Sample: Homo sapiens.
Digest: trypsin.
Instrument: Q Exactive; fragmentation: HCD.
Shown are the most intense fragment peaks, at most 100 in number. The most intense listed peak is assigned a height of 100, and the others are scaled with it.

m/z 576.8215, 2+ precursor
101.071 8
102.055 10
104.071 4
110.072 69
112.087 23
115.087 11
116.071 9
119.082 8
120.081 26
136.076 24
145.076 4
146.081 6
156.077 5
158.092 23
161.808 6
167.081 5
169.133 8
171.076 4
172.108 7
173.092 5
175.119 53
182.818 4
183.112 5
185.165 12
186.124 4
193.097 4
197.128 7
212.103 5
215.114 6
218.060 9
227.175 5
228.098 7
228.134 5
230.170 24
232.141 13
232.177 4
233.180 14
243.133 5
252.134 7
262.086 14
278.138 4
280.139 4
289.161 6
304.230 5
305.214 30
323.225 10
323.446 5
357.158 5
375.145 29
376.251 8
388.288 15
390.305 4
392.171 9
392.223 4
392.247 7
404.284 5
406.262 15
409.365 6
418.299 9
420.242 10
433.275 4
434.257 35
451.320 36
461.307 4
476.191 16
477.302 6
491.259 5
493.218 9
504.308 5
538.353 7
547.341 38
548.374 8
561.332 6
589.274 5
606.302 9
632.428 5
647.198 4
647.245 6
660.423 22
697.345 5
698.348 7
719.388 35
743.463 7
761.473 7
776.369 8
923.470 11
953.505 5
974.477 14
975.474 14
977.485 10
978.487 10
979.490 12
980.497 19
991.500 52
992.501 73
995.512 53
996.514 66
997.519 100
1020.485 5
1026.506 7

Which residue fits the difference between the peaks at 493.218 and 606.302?
The interval measures 113.084 and matches leucine or isoleucine (L/I), residue mass 113.084.

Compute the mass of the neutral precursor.
(m/z − 1.00728) × 2 = 1151.628 Da.

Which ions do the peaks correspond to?
y1 (175.119) | y2 (232.141) | y3 (392.171) | y4 (493.218) | y5 (606.302) | y6 (719.388) | b1 (434.257) | b2 (547.341) | b3 (660.423) | b4 (761.473) | y1-NH3 (158.092) | y2-NH3 (215.114) | y3-NH3 (375.145) | y4-NH3 (476.191) | y5-NH3 (589.274) | b4-H2O (743.463) | a1 (406.262) | a3 (632.428) | Imm-E (102.055) | Imm-R-NH3 (112.087) | intact tag (305.214)

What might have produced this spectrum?
(+304.21)-EILTC(+57.02)GR [99%]

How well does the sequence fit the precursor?
We calculate m/z 576.8219, so the error is -0.8 ppm.